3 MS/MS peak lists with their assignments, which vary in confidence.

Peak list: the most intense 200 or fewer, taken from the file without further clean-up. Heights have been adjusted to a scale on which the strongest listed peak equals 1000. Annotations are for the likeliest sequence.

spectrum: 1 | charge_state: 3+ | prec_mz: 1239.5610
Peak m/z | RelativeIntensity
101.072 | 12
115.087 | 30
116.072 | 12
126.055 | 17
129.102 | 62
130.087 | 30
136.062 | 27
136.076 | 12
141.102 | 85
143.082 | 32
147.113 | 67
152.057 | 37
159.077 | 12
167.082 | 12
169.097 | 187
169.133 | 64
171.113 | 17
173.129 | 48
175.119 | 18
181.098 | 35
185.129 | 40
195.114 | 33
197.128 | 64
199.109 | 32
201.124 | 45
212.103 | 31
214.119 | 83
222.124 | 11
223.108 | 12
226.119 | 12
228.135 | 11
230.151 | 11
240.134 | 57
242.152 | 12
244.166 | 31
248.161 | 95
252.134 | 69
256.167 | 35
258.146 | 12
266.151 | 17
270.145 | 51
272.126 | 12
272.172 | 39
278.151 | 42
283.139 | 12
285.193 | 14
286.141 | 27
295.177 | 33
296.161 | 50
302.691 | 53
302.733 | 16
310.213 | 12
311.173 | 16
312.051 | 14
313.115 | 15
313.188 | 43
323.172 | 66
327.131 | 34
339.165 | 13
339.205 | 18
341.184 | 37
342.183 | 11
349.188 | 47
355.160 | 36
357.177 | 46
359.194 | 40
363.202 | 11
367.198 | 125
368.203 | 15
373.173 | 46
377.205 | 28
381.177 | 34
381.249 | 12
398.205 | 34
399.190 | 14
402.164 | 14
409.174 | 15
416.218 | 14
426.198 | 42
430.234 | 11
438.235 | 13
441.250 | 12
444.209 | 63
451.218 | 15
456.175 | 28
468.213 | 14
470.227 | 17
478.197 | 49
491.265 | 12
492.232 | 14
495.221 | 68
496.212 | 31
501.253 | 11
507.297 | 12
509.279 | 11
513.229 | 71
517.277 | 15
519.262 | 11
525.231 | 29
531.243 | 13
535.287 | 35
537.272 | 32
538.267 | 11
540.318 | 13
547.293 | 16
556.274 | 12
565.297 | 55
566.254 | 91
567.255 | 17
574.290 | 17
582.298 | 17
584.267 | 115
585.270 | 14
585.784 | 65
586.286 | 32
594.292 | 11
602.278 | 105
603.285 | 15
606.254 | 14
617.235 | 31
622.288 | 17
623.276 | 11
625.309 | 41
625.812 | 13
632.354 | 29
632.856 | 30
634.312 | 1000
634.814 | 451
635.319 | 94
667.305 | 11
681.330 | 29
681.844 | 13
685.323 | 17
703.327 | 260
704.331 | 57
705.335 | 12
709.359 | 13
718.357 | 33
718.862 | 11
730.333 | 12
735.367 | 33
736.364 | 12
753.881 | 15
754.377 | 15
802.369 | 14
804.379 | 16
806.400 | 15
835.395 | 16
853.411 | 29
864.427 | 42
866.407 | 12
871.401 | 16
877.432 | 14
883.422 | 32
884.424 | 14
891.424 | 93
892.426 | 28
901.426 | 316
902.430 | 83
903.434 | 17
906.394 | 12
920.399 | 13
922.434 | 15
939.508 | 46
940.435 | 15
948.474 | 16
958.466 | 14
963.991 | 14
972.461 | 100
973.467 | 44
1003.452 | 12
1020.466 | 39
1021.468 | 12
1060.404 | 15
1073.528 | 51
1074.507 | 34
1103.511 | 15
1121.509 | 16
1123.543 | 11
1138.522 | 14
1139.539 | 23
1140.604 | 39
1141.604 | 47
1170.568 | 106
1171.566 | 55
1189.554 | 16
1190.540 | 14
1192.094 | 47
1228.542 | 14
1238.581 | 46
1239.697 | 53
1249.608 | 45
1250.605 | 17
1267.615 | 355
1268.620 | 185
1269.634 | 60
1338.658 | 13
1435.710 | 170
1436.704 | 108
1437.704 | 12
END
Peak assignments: internal AA-CO at 115.087, y(2)-NH3++ at 116.072, y(1)-H2O at 129.102, y(1)-NH3 at 130.087, internal AP-CO at 141.102, internal AA at 143.082, y(1) at 147.113, internal AS at 159.077, internal AP at 169.097, internal PV-CO at 169.133, internal LG at 171.113, a(2) at 173.129, internal PT-H2O at 181.098, internal IA at 185.129, internal PP at 195.114, internal PV at 197.128, internal PT at 199.109, b(2) at 201.124, internal PN at 212.103, internal AAA at 214.119, a(3) at 230.151, b(3)-H2O at 240.134, y(2) at 248.161, internal PAT-H2O at 252.134, internal IAA at 256.167, b(3) at 258.146, internal PAP at 266.151, internal PAT at 270.145, internal PTP-H2O at 278.151, internal LGD at 286.141, internal PTP at 296.161, internal PVI at 310.213, internal AAAP at 311.173, internal PND at 327.131, internal APAT at 341.184, b(4)-H2O at 355.160, internal LGDA at 357.177, y(3)-H2O at 359.194, internal PAPP at 363.202, internal APPT at 367.198, internal APPT iso1 at 368.203, b(4) at 373.173, y(3) at 377.205, internal PVIA at 381.249, a(5) at 416.218, b(5)-H2O at 426.198, b(5) at 444.209, y(8)++ at 451.218, internal PNDE at 456.175, y(4) at 492.232, b(6)-H2O at 513.229, internal PTPND at 525.231, b(6) at 531.243, internal PAPPTA at 535.287, internal PPTAPT at 565.297, b(7)-H2O at 584.267, b(7)-H2O iso1 at 585.270, y(11)++ at 585.784, y(11)++ iso1 at 586.286, b(7) at 602.278, b(7) iso1 at 603.285, y(12)-H2O++ at 625.309, y(12)-H2O++ iso1 at 625.812, y(12)++ at 634.312, y(12)++ iso1 at 634.814, y(12)++ iso2 at 635.319, y(6)-H2O at 685.323, y(6) at 703.327, y(6) iso1 at 704.331, y(6) iso2 at 705.335, y(14)-H2O++ at 709.359, y(14)++ at 718.357, y(14)++ iso1 at 718.862, y(15)++ at 753.881, y(15)++ iso1 at 754.377, y(7) at 804.379, b(10)-H2O at 853.411, y(8)-H2O at 883.422, y(8)-H2O iso1 at 884.424, y(8) at 901.426, y(8) iso1 at 902.430, y(8) iso2 at 903.434, b(11)-H3PO4 at 940.435, y(9) at 972.461, y(9) iso1 at 973.467, y(11) at 1170.568, y(11) iso1 at 1171.566, y(25)-H3PO4++ at 1192.094, y(12)-H2O at 1249.608, y(12)-H2O iso1 at 1250.605, y(12) at 1267.615, y(12) iso1 at 1268.620, y(12) iso2 at 1269.634, y(13) at 1338.658, y(14) at 1435.710, y(14) iso1 at 1436.704, y(14) iso2 at 1437.704
Candidate: SLGDASAPATS[Phospho]PTPDSGS[Phospho]PVIAAAPAPPTAPTPNDETK (0.45); SLGDASAPATSPT[Phospho]PDSGS[Phospho]PVIAAAPAPPTAPTPNDETK (0.10); SLGDASAPAT[Phospho]SPTPDSGS[Phospho]PVIAAAPAPPTAPTPNDETK (0.10); SLGDASAPATS[Phospho]PTPDS[Phospho]GSPVIAAAPAPPTAPTPNDETK (0.05)
Localization is not certain.
Measured neutral mass: 3715.661 Da

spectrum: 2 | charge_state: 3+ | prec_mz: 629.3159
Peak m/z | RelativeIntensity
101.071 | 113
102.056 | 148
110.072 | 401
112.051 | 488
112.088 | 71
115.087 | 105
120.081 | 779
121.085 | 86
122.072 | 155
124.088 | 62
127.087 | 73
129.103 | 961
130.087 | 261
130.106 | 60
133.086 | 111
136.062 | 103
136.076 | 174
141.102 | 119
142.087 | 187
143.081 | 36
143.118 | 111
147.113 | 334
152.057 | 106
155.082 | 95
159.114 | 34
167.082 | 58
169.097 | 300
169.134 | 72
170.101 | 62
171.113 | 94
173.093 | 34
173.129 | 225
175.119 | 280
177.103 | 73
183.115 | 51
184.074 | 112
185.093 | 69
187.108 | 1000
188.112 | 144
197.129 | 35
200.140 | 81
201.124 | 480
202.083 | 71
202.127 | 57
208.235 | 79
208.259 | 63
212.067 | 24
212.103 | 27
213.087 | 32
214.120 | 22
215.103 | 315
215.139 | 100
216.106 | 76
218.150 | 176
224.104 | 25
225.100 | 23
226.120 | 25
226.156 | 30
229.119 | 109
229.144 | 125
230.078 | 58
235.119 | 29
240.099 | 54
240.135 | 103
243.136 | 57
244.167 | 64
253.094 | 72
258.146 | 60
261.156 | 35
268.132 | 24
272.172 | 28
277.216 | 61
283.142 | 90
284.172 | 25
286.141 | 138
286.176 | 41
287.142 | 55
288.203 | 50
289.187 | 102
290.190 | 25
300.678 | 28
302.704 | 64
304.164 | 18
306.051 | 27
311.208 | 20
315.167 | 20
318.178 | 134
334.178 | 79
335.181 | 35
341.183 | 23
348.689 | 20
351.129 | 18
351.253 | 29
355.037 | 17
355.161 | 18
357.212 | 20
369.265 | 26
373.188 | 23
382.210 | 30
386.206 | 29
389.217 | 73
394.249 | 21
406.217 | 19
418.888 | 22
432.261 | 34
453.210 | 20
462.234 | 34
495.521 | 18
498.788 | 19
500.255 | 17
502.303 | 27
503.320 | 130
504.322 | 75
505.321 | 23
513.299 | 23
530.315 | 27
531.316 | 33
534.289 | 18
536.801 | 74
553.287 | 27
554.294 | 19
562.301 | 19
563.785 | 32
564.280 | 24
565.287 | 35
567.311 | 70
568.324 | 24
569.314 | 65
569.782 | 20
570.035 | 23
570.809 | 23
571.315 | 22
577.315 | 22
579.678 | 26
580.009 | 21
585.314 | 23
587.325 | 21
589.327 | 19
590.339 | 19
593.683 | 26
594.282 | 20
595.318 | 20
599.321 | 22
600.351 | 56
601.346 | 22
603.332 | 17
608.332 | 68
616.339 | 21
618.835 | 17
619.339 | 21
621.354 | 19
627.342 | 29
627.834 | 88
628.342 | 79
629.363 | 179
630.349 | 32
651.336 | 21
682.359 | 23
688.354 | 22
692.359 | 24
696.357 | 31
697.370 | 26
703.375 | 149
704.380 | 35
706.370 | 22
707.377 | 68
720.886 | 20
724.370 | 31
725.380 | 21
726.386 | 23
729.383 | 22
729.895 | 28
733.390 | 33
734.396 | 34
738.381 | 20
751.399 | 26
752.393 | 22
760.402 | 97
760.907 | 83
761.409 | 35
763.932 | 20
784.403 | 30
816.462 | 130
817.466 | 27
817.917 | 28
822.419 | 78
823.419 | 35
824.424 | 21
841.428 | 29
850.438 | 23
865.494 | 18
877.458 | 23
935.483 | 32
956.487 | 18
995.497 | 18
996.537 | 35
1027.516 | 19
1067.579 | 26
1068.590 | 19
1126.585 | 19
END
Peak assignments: imm F at 120.081, imm F iso1 at 121.085, y(1)-H2O at 129.103, y(1)-NH3 at 130.087, y(1)-H2O iso1 at 130.106, y(1) at 147.113, a(2) at 173.129, b(2)-H2O at 183.115, y(2)-NH3 at 187.108, y(2)-NH3 iso1 at 188.112, b(2) at 201.124, b(2) iso1 at 202.127, b(3)-H2O at 240.135, b(3) at 258.146, y(3) at 261.156, internal ISN at 315.167, y(4) at 318.178, internal SNLA at 386.206, y(5) at 389.217, y(6) at 502.303, b(6)-H2O at 587.325, y(7)-NH3 at 599.321, y(7) at 616.339, y(8) at 703.375, y(8) iso1 at 704.380, y(9) at 816.462, y(9) iso1 at 817.466
Candidate: SLGSFIGNT[Phospho]LISNLAGGGK (0.70); SLGS[Phospho]FIGNTLISNLAGGGK (0.15)
Localization is not certain.
Taxon: Neurospora crassa
Measured neutral mass: 1884.926 Da

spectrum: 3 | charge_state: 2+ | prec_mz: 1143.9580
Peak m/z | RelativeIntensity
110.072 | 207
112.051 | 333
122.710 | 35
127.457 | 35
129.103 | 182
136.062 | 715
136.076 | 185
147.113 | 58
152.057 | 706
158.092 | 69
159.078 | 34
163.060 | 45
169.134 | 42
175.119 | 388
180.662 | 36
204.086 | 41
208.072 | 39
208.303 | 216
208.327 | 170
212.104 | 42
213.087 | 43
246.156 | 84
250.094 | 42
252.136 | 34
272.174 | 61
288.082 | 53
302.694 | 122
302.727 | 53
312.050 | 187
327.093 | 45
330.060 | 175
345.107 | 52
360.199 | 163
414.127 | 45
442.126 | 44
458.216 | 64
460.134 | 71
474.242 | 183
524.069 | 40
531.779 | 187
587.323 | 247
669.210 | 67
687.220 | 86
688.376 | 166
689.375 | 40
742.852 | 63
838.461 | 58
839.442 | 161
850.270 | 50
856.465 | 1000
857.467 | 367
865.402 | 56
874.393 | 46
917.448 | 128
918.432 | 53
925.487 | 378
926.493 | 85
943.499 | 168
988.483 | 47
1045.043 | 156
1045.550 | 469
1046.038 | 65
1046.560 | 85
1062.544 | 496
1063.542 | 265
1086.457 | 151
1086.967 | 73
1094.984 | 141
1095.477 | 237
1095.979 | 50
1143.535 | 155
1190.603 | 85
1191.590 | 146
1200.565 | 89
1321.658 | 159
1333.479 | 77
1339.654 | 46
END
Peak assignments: imm H at 110.072, imm Y at 136.076, y(1)-NH3 at 158.092, internal SA at 159.078, y(1) at 175.119, y(2) at 246.156, b(3) at 288.082, b(4)-H2O at 327.093, b(4) at 345.107, y(3) at 360.199, b(5)-H2O at 442.126, b(5) at 460.134, y(4) at 474.242, y(10)-H3PO4++ at 531.779, y(5) at 587.323, b(8)-H2O at 687.220, y(6) at 688.376, y(6) iso1 at 689.375, y(13)-H3PO4++ at 742.852, y(8)-H2O at 838.461, y(8)-NH3 at 839.442, y(8) at 856.465, y(8) iso1 at 857.467, y(16)-H3PO4++ at 865.402, y(9)-H3PO4 at 925.487, y(9)-H3PO4 iso1 at 926.493, y(10)-H3PO4 at 1062.544, y(10)-H3PO4 iso1 at 1063.542, y(20)++ at 1086.457, y(20)++ iso1 at 1086.967, precursor-H3PO4++ at 1094.984, precursor-H3PO4++ iso1 at 1095.477, precursor-H3PO4++ iso2 at 1095.979, y(11)-H3PO4 at 1190.603, y(12)-H3PO4 at 1321.658, b(13)-H3PO4 at 1333.479
Candidate: DGDGDSSAYMQHS[Phospho]PATLNNAR (0.99)
PTMs: phosphorylation on S13
Intensity explained: 54%
Taxon: Neurospora crassa
Measured neutral mass: 2285.901 Da
Residues the ladder does not order: G2-D3, S6-S13, P14-A15

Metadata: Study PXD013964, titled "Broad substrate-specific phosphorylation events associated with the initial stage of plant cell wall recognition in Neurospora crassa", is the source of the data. Sample origin: Neurospora crassa. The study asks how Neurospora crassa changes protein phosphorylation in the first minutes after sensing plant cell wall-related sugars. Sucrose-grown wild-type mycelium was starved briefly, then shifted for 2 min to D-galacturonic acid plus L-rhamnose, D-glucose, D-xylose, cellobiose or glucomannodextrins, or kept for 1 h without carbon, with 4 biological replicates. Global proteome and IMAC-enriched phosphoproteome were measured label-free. Proteins were digested with trypsin. Run on Q Exactive.